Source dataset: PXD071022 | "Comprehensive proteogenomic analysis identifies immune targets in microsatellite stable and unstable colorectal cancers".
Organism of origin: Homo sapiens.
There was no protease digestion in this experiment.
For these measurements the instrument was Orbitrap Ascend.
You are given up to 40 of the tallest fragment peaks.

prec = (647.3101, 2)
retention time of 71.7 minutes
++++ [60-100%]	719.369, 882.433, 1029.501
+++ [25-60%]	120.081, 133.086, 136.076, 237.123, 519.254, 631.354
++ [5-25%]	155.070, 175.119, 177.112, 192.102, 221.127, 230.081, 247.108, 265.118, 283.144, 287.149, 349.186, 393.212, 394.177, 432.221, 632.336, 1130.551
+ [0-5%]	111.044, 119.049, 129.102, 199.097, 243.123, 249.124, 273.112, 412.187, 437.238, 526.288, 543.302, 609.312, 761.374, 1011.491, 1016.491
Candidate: YTFYSISQER
Posterior probability: 0.99
Matched intensity: 74%
Bond coverage: 8 of 9
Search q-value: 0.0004
Organism: Homo sapiens
Measured neutral mass: 1292.606 Da
Labelled peaks:
mz,ion
120.08,immonium F
136.08,immonium Y
175.12,y1
221.13,internal-TF-CO
237.12,a2
247.11,b2-H2O
249.12,internal-TF
265.12,b2
394.18,b3-H2O
412.19,b3
432.22,y3
519.25,y4
632.34,y5
719.37,y6
882.43,y7
1011.49,y8-H2O
1029.50,y8
1130.55,y9